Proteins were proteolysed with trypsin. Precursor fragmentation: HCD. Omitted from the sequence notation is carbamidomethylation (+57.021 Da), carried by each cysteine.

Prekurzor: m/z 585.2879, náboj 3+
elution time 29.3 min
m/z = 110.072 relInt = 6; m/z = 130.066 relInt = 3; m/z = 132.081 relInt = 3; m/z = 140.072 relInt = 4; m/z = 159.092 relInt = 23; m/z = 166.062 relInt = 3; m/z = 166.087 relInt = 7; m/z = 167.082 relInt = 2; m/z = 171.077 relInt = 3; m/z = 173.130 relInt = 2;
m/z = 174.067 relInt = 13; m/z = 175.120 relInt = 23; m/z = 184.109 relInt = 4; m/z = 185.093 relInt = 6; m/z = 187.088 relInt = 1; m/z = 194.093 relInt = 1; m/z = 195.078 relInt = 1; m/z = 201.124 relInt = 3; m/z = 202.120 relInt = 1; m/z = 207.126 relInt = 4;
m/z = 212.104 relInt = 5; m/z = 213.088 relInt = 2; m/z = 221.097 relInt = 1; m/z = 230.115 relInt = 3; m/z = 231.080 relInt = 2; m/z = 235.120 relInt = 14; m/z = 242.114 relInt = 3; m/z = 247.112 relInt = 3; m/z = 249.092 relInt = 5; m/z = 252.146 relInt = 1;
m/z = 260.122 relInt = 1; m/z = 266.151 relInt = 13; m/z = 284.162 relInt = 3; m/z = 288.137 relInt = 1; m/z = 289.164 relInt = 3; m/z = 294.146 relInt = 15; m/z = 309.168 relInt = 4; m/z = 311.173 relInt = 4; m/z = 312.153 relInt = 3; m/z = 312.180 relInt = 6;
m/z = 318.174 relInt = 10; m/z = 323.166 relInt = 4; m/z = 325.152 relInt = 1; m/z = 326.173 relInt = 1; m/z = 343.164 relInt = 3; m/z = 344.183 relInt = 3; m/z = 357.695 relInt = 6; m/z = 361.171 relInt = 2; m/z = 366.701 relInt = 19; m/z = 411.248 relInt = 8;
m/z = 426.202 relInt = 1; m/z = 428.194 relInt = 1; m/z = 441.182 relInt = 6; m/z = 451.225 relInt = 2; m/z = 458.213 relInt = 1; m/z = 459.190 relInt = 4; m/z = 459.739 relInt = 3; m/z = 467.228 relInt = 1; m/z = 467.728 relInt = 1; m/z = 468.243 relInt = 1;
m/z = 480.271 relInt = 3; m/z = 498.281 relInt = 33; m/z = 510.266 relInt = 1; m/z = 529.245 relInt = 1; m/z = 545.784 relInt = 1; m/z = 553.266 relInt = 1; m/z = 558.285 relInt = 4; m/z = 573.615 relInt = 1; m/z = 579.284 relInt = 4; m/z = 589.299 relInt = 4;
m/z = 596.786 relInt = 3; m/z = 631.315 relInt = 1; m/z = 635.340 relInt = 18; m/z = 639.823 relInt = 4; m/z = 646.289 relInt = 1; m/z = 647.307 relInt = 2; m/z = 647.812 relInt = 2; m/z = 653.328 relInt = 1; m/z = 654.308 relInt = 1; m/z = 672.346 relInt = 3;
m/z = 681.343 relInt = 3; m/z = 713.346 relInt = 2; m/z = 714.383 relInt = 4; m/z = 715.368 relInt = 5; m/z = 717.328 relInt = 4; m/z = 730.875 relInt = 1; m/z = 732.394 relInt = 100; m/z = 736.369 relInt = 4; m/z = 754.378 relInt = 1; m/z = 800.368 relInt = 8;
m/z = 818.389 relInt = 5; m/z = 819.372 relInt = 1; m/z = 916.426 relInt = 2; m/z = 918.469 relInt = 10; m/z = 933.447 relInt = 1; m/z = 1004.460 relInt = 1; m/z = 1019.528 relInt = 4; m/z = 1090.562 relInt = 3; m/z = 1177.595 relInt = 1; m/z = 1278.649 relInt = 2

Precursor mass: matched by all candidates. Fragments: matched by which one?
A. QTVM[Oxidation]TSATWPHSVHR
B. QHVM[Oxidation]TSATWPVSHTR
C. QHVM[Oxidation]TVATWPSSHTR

Answer: A

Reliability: very high, 99%
Ions assigned: imm H (110.072), imm W (159.092), internal TV-CO (173.130), y1+ (175.120), internal TV (201.124), a2+ (202.120), internal PH-CO (207.126), b2-H2O+ (212.104), b2-NH3+ (213.088), internal M[Oxidation]T-CO (221.097), b2+ (230.115), internal M[Oxidation]T-H2O (231.080), internal PH (235.120), internal VM[Oxidation] (247.112), internal M[Oxidation]T (249.092), internal TW (288.137), y5-H2O++ (309.168), b3-H2O+ (311.173), y2+ (312.180), y5++ (318.174), y6-H2O++ (357.695), internal TSAT (361.171), y6++ (366.701), y3+ (411.248), y7-NH3++ (451.225), b4-H2O+ (458.213), b4-NH3+ (459.190), y7++ (459.739), y4-H2O+ (480.271), y4+ (498.281), y8++ (510.266), y9++ (545.784), internal PHSVH (558.285), prec-H2O+++ (579.284), y10++ (589.299), y11-NH3++ (631.315), y5+ (635.340), y11++ (639.823), b6-H2O+ (646.289), y12-CH4SO++ (681.343), y12++ (713.346), y6-H2O+ (714.383), y6-NH3+ (715.368), b7-H2O+ (717.328), y6+ (732.394), y7+ (918.469), b9-H2O+ (1004.460), y8+ (1019.528), y9+ (1090.562), y10+ (1177.595), y11+ (1278.649)